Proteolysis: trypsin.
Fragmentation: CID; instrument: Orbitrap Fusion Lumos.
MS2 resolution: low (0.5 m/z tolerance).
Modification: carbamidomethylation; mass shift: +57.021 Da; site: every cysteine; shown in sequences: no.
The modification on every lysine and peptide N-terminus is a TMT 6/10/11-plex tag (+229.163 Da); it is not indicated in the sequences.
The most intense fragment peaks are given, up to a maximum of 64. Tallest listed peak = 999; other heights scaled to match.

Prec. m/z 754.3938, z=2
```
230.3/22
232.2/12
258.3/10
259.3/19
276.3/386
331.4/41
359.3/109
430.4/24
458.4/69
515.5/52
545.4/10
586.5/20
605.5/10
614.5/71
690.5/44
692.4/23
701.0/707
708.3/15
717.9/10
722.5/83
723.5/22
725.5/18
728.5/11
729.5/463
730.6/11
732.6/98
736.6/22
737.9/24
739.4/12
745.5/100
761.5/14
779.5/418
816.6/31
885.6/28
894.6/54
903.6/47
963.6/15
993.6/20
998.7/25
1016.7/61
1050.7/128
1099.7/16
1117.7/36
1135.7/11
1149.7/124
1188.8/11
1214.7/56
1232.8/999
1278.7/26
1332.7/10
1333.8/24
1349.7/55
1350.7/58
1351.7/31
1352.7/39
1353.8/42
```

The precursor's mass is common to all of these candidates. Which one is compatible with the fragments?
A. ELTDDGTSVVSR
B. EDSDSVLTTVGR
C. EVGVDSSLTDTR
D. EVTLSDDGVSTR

EVGVDSSLTDTR, listed as C.

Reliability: almost certain
Fragment ions: 276.3 y2; 331.4 a1; 359.3 b1; 430.4 a2; 458.4 b2; 515.5 b3; 605.5 y5; 614.5 b4; 692.4 y6; 729.5 b5; 730.6 b5 iso1; 745.5 precursor-H2O 2+; 761.5 y7-H2O; 779.5 y7; 816.6 b6; 885.6 b7-H2O; 894.6 y8; 903.6 b7; 998.7 b8-H2O; 1016.7 b8; 1050.7 y10; 1099.7 b9-H2O; 1117.7 b9; 1149.7 y11; 1214.7 b10-H2O; 1232.8 b10; 1333.8 b11